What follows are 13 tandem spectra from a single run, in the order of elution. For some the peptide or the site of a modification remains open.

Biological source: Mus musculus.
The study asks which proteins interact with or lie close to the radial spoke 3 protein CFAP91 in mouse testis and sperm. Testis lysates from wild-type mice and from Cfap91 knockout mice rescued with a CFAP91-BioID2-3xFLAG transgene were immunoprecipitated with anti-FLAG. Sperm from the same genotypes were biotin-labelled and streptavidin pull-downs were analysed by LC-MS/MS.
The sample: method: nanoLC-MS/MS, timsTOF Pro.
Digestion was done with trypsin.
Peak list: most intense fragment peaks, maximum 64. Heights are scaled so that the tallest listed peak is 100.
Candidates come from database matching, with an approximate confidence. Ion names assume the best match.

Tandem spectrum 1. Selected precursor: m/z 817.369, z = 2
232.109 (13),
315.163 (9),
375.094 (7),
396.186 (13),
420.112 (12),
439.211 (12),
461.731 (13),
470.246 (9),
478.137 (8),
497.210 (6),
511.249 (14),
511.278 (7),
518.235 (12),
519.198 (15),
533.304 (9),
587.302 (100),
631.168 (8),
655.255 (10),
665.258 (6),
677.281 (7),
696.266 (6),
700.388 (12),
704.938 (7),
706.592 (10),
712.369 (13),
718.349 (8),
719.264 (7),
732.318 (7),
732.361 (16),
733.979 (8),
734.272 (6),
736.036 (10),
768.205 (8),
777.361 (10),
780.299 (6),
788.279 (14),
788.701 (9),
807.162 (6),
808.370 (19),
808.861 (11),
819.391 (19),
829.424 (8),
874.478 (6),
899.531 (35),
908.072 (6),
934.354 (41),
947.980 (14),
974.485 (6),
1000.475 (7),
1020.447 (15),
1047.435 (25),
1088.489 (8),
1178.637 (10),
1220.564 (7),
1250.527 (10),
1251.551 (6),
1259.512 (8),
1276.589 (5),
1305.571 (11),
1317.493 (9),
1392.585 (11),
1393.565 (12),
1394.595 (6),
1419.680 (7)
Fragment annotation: 587.302: y5; 700.388: y6 +I; 829.424: y7 +E; 1305.571: y12; 1392.585: y13 +S; 732.318: y14^2+ +A; 934.354: b9; 1047.435: b10 +I; 1259.512: b12 +PD; 808.370: precursor-18^2+; 808.861: precursor-17^2+
Candidate: [Carbamidomethyl]-LASGC[Carbamidomethyl]DGSEIPDEVK
Assignment confidence: highly likely, 90%
Not ruled out: none close
Explained intensity: 33%
Bond coverage: 7 of 14
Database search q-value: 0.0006

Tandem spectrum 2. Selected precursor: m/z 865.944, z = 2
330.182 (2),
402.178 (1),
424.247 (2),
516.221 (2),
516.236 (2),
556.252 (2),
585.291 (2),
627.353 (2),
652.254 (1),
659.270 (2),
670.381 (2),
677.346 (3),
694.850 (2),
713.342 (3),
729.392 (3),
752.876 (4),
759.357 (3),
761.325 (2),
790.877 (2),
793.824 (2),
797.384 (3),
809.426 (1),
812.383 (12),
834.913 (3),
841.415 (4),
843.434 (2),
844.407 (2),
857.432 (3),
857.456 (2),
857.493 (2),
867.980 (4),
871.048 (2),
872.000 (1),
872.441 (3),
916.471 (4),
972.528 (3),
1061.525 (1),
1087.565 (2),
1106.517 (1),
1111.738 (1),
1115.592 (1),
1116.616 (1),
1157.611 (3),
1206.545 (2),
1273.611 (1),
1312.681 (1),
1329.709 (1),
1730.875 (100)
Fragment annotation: 516.236: y4; 759.357: y6 +DK; 872.441: y7 +L; 1157.611: y10 +ATI; 1329.709: y12 +AT; 402.178: b3 +[Carbamidomethyl]-LC[Carbamidomethyl]A; 972.528: b9; 1312.681: b12 +DKP; 556.252: b5-18; 841.415: b8-18; 857.432: precursor-17^2+; 1730.875: precursor
Candidate: [Carbamidomethyl]-LC[Carbamidomethyl]AATATILDKPEDR
Assignment confidence: less likely, 35%
Not ruled out: none close

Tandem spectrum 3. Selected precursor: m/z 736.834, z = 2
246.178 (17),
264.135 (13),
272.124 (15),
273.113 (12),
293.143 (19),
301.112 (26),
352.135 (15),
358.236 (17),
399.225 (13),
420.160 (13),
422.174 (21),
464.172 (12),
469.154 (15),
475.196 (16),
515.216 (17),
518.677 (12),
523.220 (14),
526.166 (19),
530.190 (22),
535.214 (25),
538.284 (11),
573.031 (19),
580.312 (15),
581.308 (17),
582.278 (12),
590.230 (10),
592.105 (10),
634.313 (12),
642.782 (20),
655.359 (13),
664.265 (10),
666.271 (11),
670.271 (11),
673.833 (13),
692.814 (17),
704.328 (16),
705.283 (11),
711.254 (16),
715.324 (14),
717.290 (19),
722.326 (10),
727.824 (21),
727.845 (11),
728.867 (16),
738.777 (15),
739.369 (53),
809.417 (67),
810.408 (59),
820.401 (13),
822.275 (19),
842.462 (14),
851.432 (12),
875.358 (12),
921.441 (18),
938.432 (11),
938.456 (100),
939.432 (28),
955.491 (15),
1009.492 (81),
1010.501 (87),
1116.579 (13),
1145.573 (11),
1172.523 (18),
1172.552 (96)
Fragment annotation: 580.312: y4; 809.417: y7 +ASA; 938.456: y8 +E; 1009.492: y9 +A; 1172.552: y10 +Y; 301.112: b3 +N[Deamidated]GQ; 464.172: b4 +Y; 535.214: b5 +A; 664.265: b6 +E; 634.313: y5-17; 921.441: y8-17; 717.290: b7-18; 875.358: b9-18; 727.824: precursor-18^2+; 272.124: internal-AEA; 1010.501: y9 isotope
Candidate: N[Deamidated]GQYAEASALYER
Assignment confidence: more likely than not, 75%
Not ruled out: none close

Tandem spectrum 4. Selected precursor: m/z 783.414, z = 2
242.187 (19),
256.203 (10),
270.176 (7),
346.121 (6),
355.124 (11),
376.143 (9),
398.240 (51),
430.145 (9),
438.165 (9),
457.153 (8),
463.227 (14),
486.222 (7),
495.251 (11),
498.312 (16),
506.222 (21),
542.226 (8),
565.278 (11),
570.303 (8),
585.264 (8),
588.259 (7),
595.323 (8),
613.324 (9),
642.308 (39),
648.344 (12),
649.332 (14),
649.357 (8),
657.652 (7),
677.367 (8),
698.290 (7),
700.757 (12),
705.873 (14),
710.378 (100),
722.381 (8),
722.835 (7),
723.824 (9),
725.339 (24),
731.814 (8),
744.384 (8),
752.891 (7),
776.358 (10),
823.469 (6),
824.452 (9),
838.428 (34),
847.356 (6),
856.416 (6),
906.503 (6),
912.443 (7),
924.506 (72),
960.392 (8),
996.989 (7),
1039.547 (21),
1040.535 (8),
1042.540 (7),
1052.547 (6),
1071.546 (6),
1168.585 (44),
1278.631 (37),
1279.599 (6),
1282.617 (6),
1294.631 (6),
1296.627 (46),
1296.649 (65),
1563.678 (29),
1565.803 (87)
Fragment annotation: 498.312: y4; 613.324: y5 +D; 710.378: y6 +P; 823.469: y7 +L; 924.506: y8 +T; 1039.547: y9 +D; 1168.585: y10 +E; 1296.649: y11 +Q; 270.176: b2 +[Carbamidomethyl]-VL; 398.240: b3 +Q; 642.308: b5 +ED; 595.323: y5-18; 906.503: y8-18; 1278.631: y11-18; 1279.599: y11-17; 725.339: b6-18; 838.428: b7-18; 242.187: a2; 463.227: internal-PDLH; 486.222: internal-LQED
Candidate: [Carbamidomethyl]-VLQEDTLPDLHTK
Assignment confidence: more likely than not, 70%
Not ruled out: none close

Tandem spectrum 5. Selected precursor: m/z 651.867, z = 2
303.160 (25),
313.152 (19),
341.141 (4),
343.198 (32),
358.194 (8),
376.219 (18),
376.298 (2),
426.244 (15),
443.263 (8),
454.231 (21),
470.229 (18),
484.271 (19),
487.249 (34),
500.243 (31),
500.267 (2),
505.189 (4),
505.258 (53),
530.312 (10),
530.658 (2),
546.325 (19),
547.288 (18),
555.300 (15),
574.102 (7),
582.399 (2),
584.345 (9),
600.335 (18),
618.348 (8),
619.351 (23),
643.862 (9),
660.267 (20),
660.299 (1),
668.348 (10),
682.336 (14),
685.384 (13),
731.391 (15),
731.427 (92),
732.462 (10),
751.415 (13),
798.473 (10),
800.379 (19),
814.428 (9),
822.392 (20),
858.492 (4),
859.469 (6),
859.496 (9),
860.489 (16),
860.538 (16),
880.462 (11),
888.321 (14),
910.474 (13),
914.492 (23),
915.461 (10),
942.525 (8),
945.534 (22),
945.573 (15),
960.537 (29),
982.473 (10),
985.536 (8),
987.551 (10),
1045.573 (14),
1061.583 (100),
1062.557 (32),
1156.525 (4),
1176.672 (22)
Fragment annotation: 376.219: y3 +QTK; 505.258: y4 +E; 618.348: y5 +I; 731.427: y6 +L; 859.496: y7 +Q; 960.537: y8 +T; 1061.583: y9 +T; 343.198: b3 +[Carbamidomethyl]-ALT; 685.384: b6 +TQL; 798.473: b7 +I; 487.249: y4-18; 600.335: y5-18; 942.525: y8-18; 910.474: b8-17
Candidate: [Carbamidomethyl]-ALTTQLIEQTK
Assignment confidence: more likely than not, 75%
Not ruled out: none close

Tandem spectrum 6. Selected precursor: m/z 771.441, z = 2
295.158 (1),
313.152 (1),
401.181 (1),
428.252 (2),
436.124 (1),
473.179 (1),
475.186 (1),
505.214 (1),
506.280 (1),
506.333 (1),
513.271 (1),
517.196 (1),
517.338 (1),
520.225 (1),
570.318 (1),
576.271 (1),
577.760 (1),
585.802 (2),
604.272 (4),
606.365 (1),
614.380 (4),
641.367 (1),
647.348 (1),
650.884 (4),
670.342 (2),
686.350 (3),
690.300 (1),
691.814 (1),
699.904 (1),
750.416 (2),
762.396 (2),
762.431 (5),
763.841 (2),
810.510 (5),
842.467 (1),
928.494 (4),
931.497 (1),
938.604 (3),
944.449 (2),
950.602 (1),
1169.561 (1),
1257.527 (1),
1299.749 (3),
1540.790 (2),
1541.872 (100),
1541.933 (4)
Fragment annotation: 517.338: y5; 614.380: y6 +P; 810.510: y8 +PV; 938.604: y9 +K; 606.365: y11^2+ +C[Carbamidomethyl]L; 604.272: b5; 928.494: b8 +KPV; 513.271: b9^2+ +P; 641.367: y12-17^2+; 313.152: b3-18; 473.179: b4-18; 762.431: precursor-18^2+; 1541.872: precursor
Candidate: [Carbamidomethyl]-SVSC[Carbamidomethyl]LKPVPIVGTK
Assignment confidence: about even, 40%
Not ruled out: none close

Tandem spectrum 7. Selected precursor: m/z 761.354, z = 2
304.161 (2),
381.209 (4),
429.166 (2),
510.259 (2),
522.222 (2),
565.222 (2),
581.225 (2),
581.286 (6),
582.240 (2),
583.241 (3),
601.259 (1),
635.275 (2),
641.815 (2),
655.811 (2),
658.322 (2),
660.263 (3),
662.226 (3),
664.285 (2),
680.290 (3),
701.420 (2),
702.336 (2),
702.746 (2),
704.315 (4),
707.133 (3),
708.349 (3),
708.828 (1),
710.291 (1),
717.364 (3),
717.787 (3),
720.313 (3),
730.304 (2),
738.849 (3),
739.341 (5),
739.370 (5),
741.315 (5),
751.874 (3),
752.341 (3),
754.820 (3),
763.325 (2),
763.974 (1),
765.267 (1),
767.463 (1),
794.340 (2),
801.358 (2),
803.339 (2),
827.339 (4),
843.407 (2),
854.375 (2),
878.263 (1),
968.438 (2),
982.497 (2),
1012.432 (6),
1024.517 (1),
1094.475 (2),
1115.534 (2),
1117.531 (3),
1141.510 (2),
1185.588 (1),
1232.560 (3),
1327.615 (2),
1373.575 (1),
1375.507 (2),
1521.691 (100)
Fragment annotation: 381.209: y3 +FSK; 510.259: y4 +E; 581.286: y5 +A; 1115.534: y10; 1327.615: y12 +PD; 581.225: b5; 680.290: b6 +V; 794.340: b7 +N; 1012.432: b9 +FA; 1141.510: b10 +E; 655.811: y12-17^2+; 752.341: precursor-18^2+; 1521.691: precursor
Candidate: [Carbamidomethyl]-HPDSSVNFAEFSK
Assignment confidence: less likely, 25%
Not ruled out: H[Carbamidomethyl]PDSSVNFAEFSK, less likely, 10%

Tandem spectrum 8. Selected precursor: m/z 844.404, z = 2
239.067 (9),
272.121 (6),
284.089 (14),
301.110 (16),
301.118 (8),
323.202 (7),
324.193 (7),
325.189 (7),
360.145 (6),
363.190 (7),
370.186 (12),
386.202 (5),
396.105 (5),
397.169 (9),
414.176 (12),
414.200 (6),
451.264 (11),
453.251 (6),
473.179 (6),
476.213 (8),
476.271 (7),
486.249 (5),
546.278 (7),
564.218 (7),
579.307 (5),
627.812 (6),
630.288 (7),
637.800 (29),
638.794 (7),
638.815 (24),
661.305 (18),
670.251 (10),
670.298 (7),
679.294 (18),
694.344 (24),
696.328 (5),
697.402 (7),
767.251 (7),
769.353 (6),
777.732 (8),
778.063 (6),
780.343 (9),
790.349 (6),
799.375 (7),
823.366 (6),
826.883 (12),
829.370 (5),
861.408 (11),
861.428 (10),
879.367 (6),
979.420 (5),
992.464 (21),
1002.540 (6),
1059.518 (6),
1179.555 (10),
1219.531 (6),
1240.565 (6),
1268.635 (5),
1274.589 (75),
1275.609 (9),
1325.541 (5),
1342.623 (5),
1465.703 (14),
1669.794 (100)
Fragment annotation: 363.190: y3 +TDK; 476.271: y4 +I; 861.428: y8; 992.464: y9 +M; 1274.589: y12 +PNA; 637.800: y12^2+; 694.344: y13^2+ +L; 301.118: b2 +[Carbamidomethyl]-QD; 414.200: b3 +L; 696.328: b6 +PNA; 284.089: b2-17; 397.169: b3-17; 679.294: b6-17; 386.202: a3; 272.121: internal-AAE; 325.189: internal-LPN; 414.176: internal-PNAM
Candidate: [Carbamidomethyl]-QDLPNAMNAAEITDK
Assignment confidence: less likely, 25%
Not ruled out: QD[Carbamidomethyl]LPNAMNAAEITDK, less likely, 10%

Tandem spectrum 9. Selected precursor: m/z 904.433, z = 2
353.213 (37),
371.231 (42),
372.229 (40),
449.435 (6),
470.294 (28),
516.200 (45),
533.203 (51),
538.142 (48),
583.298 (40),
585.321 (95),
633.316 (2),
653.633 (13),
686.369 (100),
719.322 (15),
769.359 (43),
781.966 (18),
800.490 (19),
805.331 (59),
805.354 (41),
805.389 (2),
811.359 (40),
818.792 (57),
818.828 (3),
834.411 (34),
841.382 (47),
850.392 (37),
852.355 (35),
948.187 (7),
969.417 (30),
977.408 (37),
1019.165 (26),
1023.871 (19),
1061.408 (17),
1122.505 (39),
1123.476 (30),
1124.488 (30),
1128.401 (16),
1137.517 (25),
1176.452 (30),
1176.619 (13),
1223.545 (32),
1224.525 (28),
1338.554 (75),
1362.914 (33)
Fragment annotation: 633.316: y5; 805.354: y7 +GD; 1122.505: y10 +PGY; 1223.545: y11 +T; 1338.554: y12 +D; 719.322: y13^2+ +V; 371.231: b3 +[Carbamidomethyl]-LTV; 470.294: b4 +V; 585.321: b5 +D; 686.369: b6 +T; 353.213: b3-18
Candidate: [Carbamidomethyl]-LTVVDTPGYGDAINC[Carbamidomethyl]R
Assignment confidence: about even, 40%
Not ruled out: none close

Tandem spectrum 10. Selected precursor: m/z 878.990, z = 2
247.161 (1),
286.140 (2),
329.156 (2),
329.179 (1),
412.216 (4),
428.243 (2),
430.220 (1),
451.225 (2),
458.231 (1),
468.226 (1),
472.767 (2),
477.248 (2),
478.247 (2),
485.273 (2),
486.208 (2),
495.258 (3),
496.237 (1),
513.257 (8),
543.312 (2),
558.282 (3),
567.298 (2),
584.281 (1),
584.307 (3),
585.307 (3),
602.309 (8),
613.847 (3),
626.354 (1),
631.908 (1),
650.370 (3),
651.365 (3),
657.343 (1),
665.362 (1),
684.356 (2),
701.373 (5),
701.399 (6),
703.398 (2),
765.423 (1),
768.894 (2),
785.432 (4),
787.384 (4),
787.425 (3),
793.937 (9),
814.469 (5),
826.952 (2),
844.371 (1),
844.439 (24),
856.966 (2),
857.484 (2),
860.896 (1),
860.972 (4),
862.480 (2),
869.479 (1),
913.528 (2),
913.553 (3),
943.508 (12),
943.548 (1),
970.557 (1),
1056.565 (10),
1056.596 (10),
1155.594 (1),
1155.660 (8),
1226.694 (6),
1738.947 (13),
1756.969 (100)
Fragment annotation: 650.370: y5; 787.425: y6 +H; 844.439: y7 +G; 943.508: y8 +V; 1056.596: y9 +I; 1155.660: y10 +V; 1226.694: y11 +A; 613.847: y11^2+; 765.423: y14^2+ +TTT; 793.937: y15^2+ +G; 329.179: b3 +[Carbamidomethyl]-LGT; 602.309: b6 +TTA; 701.373: b7 +V; 814.469: b8 +I; 913.528: b9 +V; 970.557: b10 +G; 785.432: y15-17^2+; 412.216: b4-18; 513.257: b5-18; 584.307: b6-18; 1756.969: precursor; 486.208: internal-GHYQ
Candidate: [Carbamidomethyl]-LGTTTAVIVGHYQLAR
Assignment confidence: highly likely, 85%
Not ruled out: none close
Explained intensity: 68%
Bond coverage: 10 of 15
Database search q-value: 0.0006

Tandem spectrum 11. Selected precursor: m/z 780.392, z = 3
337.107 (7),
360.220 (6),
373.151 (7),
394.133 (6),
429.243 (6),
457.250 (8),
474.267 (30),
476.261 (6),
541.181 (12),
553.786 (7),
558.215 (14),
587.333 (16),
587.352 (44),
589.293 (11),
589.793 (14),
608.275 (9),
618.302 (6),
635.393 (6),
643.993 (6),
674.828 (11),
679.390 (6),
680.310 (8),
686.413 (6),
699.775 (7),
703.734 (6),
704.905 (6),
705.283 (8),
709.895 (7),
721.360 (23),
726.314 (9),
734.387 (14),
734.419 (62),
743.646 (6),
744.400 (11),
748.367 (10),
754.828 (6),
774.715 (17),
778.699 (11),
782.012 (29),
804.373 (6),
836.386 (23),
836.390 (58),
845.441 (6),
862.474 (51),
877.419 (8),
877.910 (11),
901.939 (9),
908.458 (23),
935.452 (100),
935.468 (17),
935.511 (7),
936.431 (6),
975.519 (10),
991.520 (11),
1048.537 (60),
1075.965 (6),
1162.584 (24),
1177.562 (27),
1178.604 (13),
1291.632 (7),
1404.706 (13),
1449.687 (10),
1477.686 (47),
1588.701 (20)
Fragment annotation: 1162.584: y9; 1291.632: y10 +E; 1477.686: y12 +AD; 862.474: b8; 1048.537: b10 +AD; 1177.562: b11 +E; 589.293: b11^2+; 457.250: y3-18; 429.243: b4-17; 845.441: b8-17; 774.715: precursor-17^3+; 589.793: b11^2+ isotope
Candidate: GKLFDSTIADEGTWTLED[Carbamidomethyl]RK
Assignment confidence: less likely, 15%
Not ruled out: GKLFDSTIADEGTWTLE[Carbamidomethyl]DRK, less likely, 10%

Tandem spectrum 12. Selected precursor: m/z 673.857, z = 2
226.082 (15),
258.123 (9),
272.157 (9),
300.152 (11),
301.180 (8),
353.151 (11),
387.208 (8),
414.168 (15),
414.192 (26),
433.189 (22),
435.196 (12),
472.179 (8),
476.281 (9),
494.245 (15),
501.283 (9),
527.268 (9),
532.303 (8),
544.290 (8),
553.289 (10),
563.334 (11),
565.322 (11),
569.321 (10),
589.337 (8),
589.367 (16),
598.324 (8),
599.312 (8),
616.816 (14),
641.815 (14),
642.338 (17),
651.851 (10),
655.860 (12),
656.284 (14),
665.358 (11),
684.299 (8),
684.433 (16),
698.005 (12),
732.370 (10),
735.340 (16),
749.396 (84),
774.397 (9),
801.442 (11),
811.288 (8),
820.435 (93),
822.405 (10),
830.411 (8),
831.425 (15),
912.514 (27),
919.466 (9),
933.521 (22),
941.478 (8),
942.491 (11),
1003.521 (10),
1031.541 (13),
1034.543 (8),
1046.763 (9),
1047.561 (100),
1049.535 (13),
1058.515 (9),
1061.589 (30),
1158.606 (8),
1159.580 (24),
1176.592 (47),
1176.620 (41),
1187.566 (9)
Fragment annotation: 476.281: y4; 589.367: y5 +I; 749.396: y6 +C[Carbamidomethyl]; 820.435: y7 +A; 933.521: y8 +L; 1047.561: y9 +N; 1176.592: y10 +E; 300.152: b2 +[Carbamidomethyl]-IE; 414.192: b3 +N; 598.324: b5 +LA; 732.370: y6-17; 1158.606: y10-18; 1159.580: y10-17; 272.157: a2
Candidate: [Carbamidomethyl]-IENLAC[Carbamidomethyl]ITSLR
Assignment confidence: highly likely, 85%
Not ruled out: none close
Explained intensity: 43%
Bond coverage: 7 of 10
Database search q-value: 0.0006

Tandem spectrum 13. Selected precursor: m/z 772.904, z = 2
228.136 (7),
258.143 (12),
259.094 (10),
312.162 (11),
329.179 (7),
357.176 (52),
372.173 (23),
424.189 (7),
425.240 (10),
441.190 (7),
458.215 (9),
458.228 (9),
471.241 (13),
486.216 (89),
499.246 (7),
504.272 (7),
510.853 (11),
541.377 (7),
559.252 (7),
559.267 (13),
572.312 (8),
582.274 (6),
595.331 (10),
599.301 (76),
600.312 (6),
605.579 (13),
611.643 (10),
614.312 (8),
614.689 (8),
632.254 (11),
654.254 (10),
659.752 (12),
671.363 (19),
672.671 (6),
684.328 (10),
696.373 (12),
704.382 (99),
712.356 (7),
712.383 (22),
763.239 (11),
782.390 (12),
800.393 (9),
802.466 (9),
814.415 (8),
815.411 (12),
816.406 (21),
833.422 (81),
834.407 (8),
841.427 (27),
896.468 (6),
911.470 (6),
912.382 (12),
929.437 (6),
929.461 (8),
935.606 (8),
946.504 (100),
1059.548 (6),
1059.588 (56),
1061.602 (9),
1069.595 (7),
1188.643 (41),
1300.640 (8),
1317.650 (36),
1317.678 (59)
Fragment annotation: 504.272: y4; 704.382: y6 +SL; 833.422: y7 +E; 946.504: y8 +L; 1059.588: y9 +L; 1188.643: y10 +E; 1317.678: y11 +E; 228.136: b2 +[Carbamidomethyl]-AV; 357.176: b3 +E; 486.216: b4 +E; 599.301: b5 +L; 712.383: b6 +L; 841.427: b7 +E; 258.143: y2-18; 815.411: y7-18; 816.406: y7-17; 1300.640: y11-17; 329.179: a3; 372.173: internal-EEL; 471.241: internal-VEEL
Candidate: [Carbamidomethyl]-AVEELLESLDLEK
Assignment confidence: more likely than not, 70%
Not ruled out: none close